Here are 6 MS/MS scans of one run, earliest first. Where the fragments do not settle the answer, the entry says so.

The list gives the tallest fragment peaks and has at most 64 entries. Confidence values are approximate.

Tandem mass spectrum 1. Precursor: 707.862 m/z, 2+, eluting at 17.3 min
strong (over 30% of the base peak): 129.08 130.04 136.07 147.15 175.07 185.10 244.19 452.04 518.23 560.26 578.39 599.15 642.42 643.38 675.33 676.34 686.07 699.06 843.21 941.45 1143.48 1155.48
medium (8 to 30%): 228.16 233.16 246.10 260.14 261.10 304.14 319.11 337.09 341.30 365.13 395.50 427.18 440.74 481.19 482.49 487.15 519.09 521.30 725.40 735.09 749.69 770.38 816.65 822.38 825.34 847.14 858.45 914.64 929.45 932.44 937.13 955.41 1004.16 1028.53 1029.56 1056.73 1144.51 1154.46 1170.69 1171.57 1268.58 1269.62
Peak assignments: -
Matches: unknown

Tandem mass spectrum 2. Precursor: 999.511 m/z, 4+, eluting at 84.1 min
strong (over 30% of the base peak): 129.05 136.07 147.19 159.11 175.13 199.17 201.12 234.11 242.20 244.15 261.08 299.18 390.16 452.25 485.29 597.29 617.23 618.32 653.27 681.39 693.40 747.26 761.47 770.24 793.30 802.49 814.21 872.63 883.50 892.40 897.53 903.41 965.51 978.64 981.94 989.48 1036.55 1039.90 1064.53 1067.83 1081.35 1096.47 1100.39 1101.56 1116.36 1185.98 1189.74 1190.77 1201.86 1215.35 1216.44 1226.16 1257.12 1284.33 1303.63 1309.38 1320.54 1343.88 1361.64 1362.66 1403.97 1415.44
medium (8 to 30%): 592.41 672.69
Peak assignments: -
Matches: unassigned

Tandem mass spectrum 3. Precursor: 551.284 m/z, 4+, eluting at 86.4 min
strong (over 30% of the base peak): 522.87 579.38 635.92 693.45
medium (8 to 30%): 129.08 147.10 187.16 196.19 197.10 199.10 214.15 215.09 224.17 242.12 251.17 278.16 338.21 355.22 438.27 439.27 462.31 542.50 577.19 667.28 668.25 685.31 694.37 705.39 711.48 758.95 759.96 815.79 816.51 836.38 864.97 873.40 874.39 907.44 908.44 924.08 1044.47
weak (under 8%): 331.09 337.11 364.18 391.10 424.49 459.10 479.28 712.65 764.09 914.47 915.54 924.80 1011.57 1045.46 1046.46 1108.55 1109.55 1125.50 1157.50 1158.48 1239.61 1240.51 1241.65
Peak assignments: -
Matches: no reliable match

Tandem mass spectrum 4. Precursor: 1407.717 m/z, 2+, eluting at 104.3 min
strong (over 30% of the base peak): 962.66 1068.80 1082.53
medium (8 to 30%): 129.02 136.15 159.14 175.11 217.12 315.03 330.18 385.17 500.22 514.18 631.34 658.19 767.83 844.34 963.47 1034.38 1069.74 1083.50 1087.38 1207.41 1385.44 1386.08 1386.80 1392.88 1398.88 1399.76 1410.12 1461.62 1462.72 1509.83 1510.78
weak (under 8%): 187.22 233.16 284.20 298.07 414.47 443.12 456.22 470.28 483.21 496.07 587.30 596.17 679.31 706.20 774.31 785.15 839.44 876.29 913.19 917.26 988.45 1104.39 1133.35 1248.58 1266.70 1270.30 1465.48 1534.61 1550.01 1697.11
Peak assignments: -
Matches: not identified

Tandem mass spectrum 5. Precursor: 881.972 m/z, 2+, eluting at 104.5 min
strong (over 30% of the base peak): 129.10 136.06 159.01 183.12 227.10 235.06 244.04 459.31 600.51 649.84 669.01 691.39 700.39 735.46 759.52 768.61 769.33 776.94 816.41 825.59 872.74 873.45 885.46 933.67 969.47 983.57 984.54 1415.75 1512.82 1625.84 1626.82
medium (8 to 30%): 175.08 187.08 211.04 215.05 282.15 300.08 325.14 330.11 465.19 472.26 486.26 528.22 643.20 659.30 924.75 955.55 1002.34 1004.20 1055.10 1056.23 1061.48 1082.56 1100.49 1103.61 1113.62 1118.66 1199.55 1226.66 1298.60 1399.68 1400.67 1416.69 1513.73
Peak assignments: -
Matches: unidentified

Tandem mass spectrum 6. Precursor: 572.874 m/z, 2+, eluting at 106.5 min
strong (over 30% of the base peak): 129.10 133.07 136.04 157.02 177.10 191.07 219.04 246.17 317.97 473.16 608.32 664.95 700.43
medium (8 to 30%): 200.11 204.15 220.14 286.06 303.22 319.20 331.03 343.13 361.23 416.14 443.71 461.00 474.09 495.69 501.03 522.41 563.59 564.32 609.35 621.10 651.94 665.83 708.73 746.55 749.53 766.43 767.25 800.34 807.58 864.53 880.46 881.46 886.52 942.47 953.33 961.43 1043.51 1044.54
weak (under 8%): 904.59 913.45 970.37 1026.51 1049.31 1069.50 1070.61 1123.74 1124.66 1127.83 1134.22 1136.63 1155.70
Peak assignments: -
Matches: no peptide assigned

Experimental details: The digesting enzyme was trypsin. The instrument was Orbitrap Fusion, and the fragmentation method was HCD. MS2 resolution: low (0.5 m/z tolerance).